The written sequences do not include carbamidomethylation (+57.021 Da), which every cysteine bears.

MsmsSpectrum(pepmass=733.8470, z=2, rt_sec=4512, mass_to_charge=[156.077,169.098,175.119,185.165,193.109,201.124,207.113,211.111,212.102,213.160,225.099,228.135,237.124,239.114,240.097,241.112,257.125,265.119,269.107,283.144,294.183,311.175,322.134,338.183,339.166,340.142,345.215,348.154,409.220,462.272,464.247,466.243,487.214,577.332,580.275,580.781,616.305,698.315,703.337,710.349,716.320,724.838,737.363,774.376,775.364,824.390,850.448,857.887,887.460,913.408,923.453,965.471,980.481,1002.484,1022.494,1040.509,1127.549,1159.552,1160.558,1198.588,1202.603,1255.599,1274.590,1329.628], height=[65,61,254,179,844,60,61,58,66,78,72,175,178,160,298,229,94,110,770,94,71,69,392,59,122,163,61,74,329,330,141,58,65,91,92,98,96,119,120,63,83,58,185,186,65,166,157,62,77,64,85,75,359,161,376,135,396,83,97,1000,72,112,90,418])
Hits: {"HMAFGVNSVDSFR": 0.99}
Mods: none
Calculated monoisotopic mass: 1465.6772 Da
Error: +1.5 ppm
Share of listed intensity explained: 43%
Backbone bonds with an ion: 9 of 12
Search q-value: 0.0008
Annotated peaks: [(175.119, "y1"), (241.112, "a2"), (269.107, "b2"), (322.134, "b3-H2O"), (340.142, "b3"), (409.220, "y3"), (487.214, "b4"), (710.349, "y6"), (724.838, "precursor-H2O(2+)"), (824.390, "y7"), (923.453, "y8"), (980.481, "y9"), (1127.549, "y10"), (1198.588, "y11"), (1329.628, "y12")]

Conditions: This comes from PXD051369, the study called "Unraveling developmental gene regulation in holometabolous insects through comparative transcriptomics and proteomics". Material from Bombyx mori was analysed. Experimental condition: material: whole animal; time: egg, freshly laid (white); stage: egg. The proteins had been digested by trypsin. Acquisition: HCD on Orbitrap Exploris 480.